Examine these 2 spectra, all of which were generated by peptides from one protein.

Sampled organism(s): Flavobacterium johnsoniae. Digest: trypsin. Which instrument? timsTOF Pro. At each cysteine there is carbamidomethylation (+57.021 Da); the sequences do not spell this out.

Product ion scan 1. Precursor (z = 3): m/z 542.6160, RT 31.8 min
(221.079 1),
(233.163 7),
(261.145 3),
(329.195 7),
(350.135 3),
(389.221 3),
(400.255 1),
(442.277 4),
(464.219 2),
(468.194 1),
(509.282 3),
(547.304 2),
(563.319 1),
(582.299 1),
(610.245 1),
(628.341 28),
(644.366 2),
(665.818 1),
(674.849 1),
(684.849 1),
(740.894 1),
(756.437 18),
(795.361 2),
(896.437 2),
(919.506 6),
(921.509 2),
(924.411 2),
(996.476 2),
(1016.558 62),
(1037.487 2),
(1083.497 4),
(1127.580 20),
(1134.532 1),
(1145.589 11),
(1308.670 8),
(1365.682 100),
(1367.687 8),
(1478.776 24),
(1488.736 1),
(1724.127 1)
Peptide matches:
#1 FIGYEPYKGEIPGR, 0.99
What each peak is: 1365.682 y12; 1016.558 y9; 628.341 y6; 1478.776 y13; 1127.580 y10-H2O; 756.437 y7; 1145.589 y10; 1308.670 y11; 233.163 a2; 329.195 y3; 919.506 y8; 442.277 y4; 389.221 internal PYK; 350.135 internal GYE

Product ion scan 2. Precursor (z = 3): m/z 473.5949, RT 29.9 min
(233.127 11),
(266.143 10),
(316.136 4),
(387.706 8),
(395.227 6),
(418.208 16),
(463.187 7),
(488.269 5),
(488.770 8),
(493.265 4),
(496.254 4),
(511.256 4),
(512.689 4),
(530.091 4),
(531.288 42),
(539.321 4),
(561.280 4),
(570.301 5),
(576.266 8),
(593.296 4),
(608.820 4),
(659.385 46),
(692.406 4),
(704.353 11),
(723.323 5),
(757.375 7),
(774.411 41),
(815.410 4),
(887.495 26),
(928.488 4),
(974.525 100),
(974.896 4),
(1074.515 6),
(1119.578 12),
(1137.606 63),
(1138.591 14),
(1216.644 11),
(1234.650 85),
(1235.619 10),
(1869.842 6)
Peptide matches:
#1 AIPYSIDKLQDR, 0.99
What each peak is: 974.525 y8; 1234.650 y10; 1137.606 y9; 659.385 y5; 531.288 y4; 774.411 y6; 887.495 y7; 418.208 y3; 1119.578 y9-H2O; 1216.644 y10-H2O; 266.143 y4++; 576.266 internal PYSID; 387.706 y6++; 757.375 y6-NH3; 608.820 y10-H2O++

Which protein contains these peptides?
Large ribosomal subunit assembly factor BipA (bipA, A0A1M5JGF5).

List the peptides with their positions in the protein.
FIGYEPYKGEIPGR (466-479), AIPYSIDKLQDR (492-503).

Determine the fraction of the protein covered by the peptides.
They account for 26 of the protein's 598 residues (4%).